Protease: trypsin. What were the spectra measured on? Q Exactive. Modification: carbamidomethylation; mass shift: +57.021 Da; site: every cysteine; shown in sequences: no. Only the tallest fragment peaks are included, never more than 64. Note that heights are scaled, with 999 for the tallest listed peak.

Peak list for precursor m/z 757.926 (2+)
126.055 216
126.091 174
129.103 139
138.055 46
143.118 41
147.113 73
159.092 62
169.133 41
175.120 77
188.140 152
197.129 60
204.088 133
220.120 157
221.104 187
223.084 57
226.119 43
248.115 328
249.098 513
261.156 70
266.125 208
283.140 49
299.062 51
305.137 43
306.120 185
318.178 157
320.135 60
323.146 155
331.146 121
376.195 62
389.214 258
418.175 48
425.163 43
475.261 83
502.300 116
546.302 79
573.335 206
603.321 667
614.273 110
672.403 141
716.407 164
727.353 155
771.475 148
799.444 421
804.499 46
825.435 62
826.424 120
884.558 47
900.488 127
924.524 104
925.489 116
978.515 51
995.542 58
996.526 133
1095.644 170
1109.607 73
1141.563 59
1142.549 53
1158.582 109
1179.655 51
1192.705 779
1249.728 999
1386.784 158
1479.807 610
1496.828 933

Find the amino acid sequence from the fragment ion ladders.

With a charge of 2+, the precursor at m/z 757.926 amounts to 1513.837 Da as a neutral molecule.

y fragments, read from the C-terminus, starting with one water and one proton (19.018):
y1 147.113: +128.095 = K
y2 261.156: +114.043 = N
y3 318.178: +57.022 = G
y4 389.214: +71.036 = A
y5 502.300: +113.086 = L/I
y6 573.335: +71.035 = A
y7 672.403: +99.068 = V
y8 771.475: +99.072 = V
y9 884.558: +113.083 = L/I
y11 1095.644: +211.086 = a mass that would fit N + P
y12 1192.705: +97.061 = P
y13 1249.728: +57.023 = G
y14 1386.784: +137.056 = H
Final y -> MH+: 128.06 = Q

From a start of one proton (1.007), the b ions read from the N-terminal end:
b2 266.125: +265.118 = a mass that would fit H + Q
b3 323.146: +57.021 = G

These singly charged ions give only part of the sequence: QHGP{211.086}LVVALAGNK. Leu and Ile weigh the same, so both are written L.

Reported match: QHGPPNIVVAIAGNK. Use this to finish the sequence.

211.086 Da is PN, whose residues add up to 211.096.
Total: 1513.837 Da calculated, 1513.837 Da from the precursor.

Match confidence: 0.99
Peak identities:
ion	m/z
y1	147.113
y2	261.156
y3	318.178
y4	389.214
y5	502.300
y6	573.335
y7	672.403
y8	771.475
y9	884.558
y11	1095.644
y12	1192.705
y13	1249.728
y14	1386.784
b2	266.125
b3	323.146
y1-H2O	129.103
b2-H2O	248.115
b2-NH3	249.098
b3-H2O	305.137
b3-NH3	306.120
b6-NH3	614.273
b7-NH3	727.353
b8-H2O	825.435
b8-NH3	826.424
b9-NH3	925.489
b10-H2O	995.542
b10-NH3	996.526
b11-NH3	1109.607
b12-H2O	1179.655